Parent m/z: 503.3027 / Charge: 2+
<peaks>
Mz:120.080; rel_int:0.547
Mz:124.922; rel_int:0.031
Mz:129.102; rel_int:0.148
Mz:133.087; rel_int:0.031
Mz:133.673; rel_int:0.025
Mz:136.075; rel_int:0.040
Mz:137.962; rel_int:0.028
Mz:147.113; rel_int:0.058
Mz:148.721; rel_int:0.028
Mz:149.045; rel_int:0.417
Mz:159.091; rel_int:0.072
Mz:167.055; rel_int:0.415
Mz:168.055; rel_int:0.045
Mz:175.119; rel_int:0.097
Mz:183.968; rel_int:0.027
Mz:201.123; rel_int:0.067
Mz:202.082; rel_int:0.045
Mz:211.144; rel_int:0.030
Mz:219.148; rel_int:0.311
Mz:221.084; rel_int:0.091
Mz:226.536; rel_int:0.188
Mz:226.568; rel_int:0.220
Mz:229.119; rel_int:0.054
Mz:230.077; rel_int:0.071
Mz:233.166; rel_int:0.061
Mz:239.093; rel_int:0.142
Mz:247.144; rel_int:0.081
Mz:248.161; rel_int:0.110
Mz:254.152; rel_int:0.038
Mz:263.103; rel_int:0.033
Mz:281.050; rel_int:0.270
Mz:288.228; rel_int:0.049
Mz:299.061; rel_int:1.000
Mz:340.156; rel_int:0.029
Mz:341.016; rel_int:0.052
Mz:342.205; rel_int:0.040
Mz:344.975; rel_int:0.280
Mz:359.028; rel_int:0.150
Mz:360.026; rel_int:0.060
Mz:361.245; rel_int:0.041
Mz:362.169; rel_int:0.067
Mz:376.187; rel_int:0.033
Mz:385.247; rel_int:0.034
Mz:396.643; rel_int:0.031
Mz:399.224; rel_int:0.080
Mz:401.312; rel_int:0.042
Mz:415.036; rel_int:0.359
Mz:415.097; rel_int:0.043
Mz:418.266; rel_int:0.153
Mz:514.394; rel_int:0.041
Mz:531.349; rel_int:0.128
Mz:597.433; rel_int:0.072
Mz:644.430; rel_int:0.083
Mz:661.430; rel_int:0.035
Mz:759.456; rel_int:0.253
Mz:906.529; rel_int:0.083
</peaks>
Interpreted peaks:
147.11: y1 +K
248.16: y2 +T
361.25: y3 +L
418.27: y4 +G
531.35: y5 +I
644.43: y6 +I
759.46: y7 +D
906.53: y8 +F
247.14: b2 +VF
362.17: b3 +D
129.10: y1-18
201.12: y4-17(2+)
219.15: a2
342.21: internal-DII
376.19: internal-FDI
385.25: internal-IGLT
399.22: internal-DIIG
120.08: imm. F
Candidates, best first:
1) VFDIIGLTK (prob. 0.99)
Formula: C48H80N10O13 | Calculated mass: 1004.5906 Da | Precursor error: +0.2 ppm | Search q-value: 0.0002 | Protein match: Aspartate--tRNA ligase (aspS, A0ABX5QSK6) | Species: Fervidobacterium changbaicum | Residues the ladder does not order: none

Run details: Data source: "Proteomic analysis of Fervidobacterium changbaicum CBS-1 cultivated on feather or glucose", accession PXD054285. Sample origin: Fervidobacterium changbaicum. Proteolysis was carried out with trypsin. MS used: Orbitrap Exploris 480.